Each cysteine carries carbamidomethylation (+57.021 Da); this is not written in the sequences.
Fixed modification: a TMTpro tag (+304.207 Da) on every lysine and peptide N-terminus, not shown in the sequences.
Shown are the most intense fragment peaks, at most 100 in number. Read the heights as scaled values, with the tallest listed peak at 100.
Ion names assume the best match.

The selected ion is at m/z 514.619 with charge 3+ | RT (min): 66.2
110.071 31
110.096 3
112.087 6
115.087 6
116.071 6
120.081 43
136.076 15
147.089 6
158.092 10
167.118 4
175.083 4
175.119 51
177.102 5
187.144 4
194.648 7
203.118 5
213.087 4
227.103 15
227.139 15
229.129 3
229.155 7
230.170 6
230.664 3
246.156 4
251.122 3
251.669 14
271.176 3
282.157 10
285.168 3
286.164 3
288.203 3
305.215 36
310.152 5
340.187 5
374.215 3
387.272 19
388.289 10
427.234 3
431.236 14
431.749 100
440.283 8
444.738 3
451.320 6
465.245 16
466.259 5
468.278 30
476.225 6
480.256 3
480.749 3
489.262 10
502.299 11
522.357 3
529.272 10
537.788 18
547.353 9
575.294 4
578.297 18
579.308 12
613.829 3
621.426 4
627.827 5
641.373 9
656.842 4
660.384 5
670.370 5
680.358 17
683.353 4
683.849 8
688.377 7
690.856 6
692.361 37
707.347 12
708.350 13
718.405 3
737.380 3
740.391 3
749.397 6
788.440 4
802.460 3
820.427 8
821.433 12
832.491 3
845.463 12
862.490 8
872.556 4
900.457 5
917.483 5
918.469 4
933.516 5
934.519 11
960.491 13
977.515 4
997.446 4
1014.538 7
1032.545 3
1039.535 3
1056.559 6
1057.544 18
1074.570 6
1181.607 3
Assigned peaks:
175.119,y1+
288.203,y2+
387.272,y3+
502.299,y4+
862.490,y7+
431.749,y7++
977.515,y8+
489.262,y8++
1074.570,y9+
537.788,y9++
468.278,b1+
680.358,b3+
737.380,b4+
578.297,b7++
627.827,b8++
158.092,y1-NH3+
271.176,y2-NH3+
641.373,y5-NH3+
788.440,y6-NH3+
845.463,y7-NH3+
960.491,y8-NH3+
480.256,y8-H2O++
480.749,y8-NH3++
1056.559,y9-H2O+
1057.544,y9-NH3+
529.272,y9-NH3++
440.283,a1+
213.087,int PN[Deamidated]
476.225,int N[Deamidated]GFR
112.087,immonium R-NH3
120.081,immonium F
136.076,immonium Y
305.215,cleaved tag
ID: YPN[Deamidated]GFRDVLR
Estimated probability: 0.99
Competing matches: none
Chemical formula: C64[13C]7H109N17[15N]2O19
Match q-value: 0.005
Organism: Mus musculus

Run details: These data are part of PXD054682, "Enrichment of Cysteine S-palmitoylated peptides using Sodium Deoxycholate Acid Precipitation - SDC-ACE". The study's record names Acyrthosiphon pisum and Mus musculus. The study introduces SDC-ACE, an enrichment method for S-palmitoylated peptides based on their co-precipitation with sodium deoxycholate under acidic conditions. It is applied to mouse brain, to six mouse tissues compared by TMTpro labelling, and to brains of diabetic db/db mice versus wild type. Sample conditions: material: tissue membrane protein fraction (pooled TMT mix of six tissues); tmt channels: kidney, heart, brain, liver, brown adipose tissue, white adipose tissue (2 replicates each), tissue mixture; extract: SDC-ACE enriched de-palmitoylated peptides; method: TMTpro labelling, high pH RP fractionation, Orbitrap Exploris 480, HCD; fraction: high pH fraction 04. The digest was prepared with trypsin. Which fragmentation method? HCD.